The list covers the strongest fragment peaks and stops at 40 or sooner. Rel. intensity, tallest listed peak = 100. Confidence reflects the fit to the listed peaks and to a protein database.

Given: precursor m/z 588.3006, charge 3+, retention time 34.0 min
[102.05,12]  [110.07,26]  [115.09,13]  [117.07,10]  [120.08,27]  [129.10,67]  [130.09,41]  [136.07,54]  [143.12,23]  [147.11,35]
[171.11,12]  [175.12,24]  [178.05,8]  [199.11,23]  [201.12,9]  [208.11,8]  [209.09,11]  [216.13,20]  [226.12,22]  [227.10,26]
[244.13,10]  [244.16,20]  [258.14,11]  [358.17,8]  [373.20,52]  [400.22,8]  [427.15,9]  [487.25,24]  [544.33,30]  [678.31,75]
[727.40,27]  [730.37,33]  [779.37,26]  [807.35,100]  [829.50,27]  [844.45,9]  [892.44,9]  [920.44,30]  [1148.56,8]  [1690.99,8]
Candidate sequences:
* [+57.0215]-SVRYDELLDKNPEK | 0.75
* anything else | 0.25
Neutral mass: 1761.880 Da
Interpreted peaks: y1 = 147.11 | y3 = 373.20 | y4 = 487.25 | y6 = 730.37 | b2 = 244.13 | b3 = 400.22 | b5 = 678.31 | b6 = 807.35 | b7 = 920.44 | b9 = 1148.56 | y1-H2O = 129.10 | y1-NH3 = 130.09 | y2-H2O = 258.14 | b2-H2O = 226.12 | a1 = 117.07 | a2 = 216.13 | a7 = 892.44 | internal-PE-CO = 199.11 | internal-PE-H2O = 209.09 | internal-PE = 227.10 | internal-DKN = 358.17 | imm. E = 102.05 | imm. Y = 136.07

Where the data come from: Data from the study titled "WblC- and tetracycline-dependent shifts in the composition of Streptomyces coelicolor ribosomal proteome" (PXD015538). Origin (species): Streptomyces coelicolor A3(2). Sample details: strain: A3(2); material: 70S ribosome fraction; genotype: wild type; treatment: untreated. Peptides were generated by digestion with trypsin. Measured on Q Exactive (HCD).